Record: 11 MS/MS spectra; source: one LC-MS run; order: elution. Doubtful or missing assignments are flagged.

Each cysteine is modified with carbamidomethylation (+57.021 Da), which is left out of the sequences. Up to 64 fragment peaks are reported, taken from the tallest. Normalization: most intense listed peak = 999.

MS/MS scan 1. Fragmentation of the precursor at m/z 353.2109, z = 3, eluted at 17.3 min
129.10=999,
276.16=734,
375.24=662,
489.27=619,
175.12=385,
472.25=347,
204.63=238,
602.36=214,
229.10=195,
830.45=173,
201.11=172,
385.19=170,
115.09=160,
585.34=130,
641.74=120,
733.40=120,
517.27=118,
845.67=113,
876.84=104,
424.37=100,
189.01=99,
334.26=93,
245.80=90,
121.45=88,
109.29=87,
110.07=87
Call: VKPMLNVTR
Confidence: 99%
Peak assignments: 175.12 y1, 276.16 y2, 375.24 y3, 489.27 y4, 602.36 y5, 733.40 y6, 830.45 y7, 472.25 y4-NH3, 585.34 y5-NH3, 201.11 internal PM-CO, 229.10 internal PM

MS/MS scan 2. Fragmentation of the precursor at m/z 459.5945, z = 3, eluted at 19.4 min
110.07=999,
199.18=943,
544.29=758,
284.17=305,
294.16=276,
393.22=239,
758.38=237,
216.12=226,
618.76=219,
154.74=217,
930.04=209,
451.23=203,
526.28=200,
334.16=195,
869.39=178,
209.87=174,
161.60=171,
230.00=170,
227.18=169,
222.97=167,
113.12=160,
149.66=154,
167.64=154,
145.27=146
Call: LLVGHVVDPYHK
Confidence: 90%
Peak assignments: 284.17 y2, 544.29 y4, 758.38 y6, 227.18 b2, 526.28 y4-H2O, 199.18 a2, 294.16 internal VGH, 393.22 internal VGHV, 451.23 internal HVVD, 110.07 imm(H)

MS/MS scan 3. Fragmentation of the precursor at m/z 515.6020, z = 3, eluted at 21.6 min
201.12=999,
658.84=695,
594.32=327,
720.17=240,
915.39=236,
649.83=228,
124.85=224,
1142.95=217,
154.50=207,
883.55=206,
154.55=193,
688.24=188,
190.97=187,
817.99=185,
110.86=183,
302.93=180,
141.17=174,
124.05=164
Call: no confident match

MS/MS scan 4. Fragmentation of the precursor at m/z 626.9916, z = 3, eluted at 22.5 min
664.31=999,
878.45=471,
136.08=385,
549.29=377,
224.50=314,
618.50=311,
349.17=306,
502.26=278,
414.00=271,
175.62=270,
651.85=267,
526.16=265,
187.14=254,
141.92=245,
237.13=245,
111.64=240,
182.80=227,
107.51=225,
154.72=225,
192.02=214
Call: LNHKPFTYTIDVTSDK
Confidence: 90%
Peak assignments: 349.17 y3, 549.29 y5, 664.31 y6, 878.45 y8, 136.08 imm(Y)

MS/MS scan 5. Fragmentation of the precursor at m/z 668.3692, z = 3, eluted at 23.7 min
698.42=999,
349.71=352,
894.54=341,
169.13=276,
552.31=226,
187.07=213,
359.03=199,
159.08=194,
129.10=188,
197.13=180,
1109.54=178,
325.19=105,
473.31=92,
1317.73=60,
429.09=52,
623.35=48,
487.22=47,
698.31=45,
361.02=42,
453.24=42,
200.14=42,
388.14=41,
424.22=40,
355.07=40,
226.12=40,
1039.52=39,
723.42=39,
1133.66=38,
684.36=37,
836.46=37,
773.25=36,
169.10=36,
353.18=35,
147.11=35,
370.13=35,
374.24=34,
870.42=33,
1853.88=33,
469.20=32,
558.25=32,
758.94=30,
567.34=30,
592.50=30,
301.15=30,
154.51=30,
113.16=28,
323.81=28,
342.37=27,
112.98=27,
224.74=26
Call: unidentified

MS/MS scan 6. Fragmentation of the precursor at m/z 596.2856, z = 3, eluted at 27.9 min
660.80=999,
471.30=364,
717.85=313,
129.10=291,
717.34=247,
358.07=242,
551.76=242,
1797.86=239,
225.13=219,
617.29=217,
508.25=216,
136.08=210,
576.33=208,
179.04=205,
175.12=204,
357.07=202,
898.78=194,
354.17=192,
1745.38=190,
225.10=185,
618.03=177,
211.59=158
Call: (pyro)-QEILSMSHYDEPAKR
Confidence: 99%
Peak assignments: 175.12 y1, 471.30 y4, 508.25 y8^2+, 551.76 y9^2+, 617.29 y10^2+, 660.80 y11^2+, 717.34 y12^2+, 354.17 b3, 225.10 internal SH, 136.08 imm(Y)

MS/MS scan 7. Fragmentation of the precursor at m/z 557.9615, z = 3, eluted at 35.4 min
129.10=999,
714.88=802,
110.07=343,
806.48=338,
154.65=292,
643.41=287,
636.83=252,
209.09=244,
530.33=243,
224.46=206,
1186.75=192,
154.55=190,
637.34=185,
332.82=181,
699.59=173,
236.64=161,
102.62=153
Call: DKGVDVDHYIELIR
Confidence: 90%
Peak assignments: 530.33 y4, 643.41 y5, 806.48 y6, 636.83 y10^2+, 714.88 y12^2+, 110.07 imm(H)

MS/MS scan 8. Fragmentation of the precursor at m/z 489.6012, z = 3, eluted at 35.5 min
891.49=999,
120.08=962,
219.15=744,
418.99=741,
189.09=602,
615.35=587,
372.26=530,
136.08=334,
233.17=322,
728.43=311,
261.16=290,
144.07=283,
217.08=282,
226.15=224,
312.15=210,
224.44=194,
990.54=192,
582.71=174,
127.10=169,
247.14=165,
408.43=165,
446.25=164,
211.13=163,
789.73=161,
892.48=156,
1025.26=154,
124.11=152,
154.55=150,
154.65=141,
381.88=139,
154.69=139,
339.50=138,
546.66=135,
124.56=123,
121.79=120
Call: DTLFVYLENPKK
Confidence: 95%
Peak assignments: 372.26 y3, 615.35 y5, 728.43 y6, 891.49 y7, 446.25 y7^2+, 217.08 b2, 312.15 b3-H2O, 189.09 a2, 219.15 internal FV-CO, 226.15 internal PK, 233.17 internal LF-CO, 247.14 internal FV, 261.16 internal LF, 120.08 imm(F), 136.08 imm(Y)

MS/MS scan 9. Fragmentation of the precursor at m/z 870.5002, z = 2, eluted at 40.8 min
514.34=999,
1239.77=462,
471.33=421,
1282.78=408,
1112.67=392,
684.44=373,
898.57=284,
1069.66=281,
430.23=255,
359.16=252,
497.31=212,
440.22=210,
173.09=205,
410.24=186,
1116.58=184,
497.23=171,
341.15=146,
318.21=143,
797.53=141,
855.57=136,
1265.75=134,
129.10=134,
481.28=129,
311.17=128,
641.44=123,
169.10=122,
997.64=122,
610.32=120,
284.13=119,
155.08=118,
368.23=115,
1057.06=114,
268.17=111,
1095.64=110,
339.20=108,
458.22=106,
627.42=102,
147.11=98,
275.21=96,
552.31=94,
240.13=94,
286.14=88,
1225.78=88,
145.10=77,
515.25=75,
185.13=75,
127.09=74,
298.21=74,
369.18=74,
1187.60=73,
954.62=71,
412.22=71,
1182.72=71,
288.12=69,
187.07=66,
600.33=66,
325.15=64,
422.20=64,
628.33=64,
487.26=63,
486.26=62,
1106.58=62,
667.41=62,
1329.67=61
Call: unassigned

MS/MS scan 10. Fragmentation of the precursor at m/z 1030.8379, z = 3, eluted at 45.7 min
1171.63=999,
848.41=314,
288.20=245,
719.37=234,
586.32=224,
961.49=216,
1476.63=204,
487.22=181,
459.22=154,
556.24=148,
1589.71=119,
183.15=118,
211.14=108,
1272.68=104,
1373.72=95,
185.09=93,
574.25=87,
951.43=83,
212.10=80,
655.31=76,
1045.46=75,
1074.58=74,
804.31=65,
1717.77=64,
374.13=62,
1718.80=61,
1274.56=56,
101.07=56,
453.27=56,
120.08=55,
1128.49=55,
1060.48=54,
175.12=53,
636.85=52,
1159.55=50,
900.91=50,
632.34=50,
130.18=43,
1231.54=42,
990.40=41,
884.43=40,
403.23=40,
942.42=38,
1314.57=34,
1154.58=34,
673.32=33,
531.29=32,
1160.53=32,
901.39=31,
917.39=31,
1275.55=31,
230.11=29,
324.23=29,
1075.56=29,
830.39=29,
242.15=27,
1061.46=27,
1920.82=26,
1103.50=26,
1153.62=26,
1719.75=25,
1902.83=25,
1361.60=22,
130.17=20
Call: unidentified

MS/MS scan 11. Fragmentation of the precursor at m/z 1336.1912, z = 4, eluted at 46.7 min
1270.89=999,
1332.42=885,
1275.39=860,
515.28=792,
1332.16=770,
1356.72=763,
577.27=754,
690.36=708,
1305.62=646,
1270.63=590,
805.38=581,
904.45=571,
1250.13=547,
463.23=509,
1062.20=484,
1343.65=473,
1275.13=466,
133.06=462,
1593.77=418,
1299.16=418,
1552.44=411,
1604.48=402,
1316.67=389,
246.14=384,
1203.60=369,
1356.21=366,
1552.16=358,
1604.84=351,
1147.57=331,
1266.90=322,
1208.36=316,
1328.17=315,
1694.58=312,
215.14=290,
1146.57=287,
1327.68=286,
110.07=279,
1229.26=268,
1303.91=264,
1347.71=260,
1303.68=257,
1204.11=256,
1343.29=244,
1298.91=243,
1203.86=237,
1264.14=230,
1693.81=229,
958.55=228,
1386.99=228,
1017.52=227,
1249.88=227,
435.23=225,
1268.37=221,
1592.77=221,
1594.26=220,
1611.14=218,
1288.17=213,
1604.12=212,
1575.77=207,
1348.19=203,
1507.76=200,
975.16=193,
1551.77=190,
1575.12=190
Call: none found

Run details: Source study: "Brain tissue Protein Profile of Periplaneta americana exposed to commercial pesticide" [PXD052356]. The specimen is from Periplaneta americana. Sample conditions: material: brain tissue; treatment: commercial pesticide (Laxman Rekha). Proteolysis: trypsin. For these measurements the instrument was Q Exactive and fragmentation was done by HCD.